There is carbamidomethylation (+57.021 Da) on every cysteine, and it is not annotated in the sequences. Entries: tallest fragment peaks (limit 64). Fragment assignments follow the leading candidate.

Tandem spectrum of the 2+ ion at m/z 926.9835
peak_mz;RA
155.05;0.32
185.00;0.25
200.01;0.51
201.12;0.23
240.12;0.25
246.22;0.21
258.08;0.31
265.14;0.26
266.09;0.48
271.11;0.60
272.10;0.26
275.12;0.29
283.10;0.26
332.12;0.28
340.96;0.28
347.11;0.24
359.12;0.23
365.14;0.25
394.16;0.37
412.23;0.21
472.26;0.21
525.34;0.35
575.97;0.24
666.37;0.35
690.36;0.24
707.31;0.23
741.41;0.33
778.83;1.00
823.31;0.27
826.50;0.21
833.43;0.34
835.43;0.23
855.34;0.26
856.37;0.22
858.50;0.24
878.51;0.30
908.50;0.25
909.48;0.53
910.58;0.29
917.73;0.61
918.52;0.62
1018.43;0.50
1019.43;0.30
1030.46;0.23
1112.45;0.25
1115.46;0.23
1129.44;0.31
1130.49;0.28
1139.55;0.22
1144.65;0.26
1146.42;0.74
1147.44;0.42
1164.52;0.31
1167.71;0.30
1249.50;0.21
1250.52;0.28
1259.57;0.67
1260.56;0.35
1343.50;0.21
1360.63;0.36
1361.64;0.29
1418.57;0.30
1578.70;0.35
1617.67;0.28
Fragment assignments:
ion	m/z
y(1) +K[+8.0142]	155.05
y(2) +Q	283.10
y(3) +E	412.23
y(4) +L	525.34
y(6) +SE	741.41
y(7) +N	855.34
y(8) +Y	1018.43
y(9) +Q	1146.42
y(10) +I	1259.57
y(11) +T	1360.63
y(13) +EQ	1617.67
b(3) +K[+8.0142]VE	365.14
b(6) +QTI	707.31
b(7) +Q	835.43
b(9) +YN	1112.45
y(2)-H2O	265.14
y(2)-NH3	266.09
y(3)-H2O	394.16
y(11)-NH3	1343.50
b(3)-H2O	347.11
b(6)-NH3	690.36
parent-H2O²⁺	917.73
y(8) iso1	1019.43
y(9) iso1	1147.44
y(10) iso1	1260.56
y(11) iso1	1361.64
Ranking:
#1 K[+8.0142]VEQTIQYNSELEQK[+8.0142] 99%
PTMs: a heavy SILAC label on K1 and a heavy SILAC label on K15
Calculated mass: 1851.9549 Da
Intensity explained: 43%
Source protein: GRIP and coiled-coil domain-containing protein 2 (GCC2, Q8IWJ2)
Position in protein: 630-644
Observed mass: 1851.952 Da

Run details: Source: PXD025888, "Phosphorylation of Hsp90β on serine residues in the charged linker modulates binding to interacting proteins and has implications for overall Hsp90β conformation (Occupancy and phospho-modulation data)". Sample source (organism): Homo sapiens. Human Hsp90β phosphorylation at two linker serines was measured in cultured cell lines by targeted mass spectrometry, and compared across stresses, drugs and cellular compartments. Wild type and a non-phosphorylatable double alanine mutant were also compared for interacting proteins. What were the spectra measured on? Orbitrap Fusion. Fragments were measured at unit resolution, so match them within 0.5 m/z.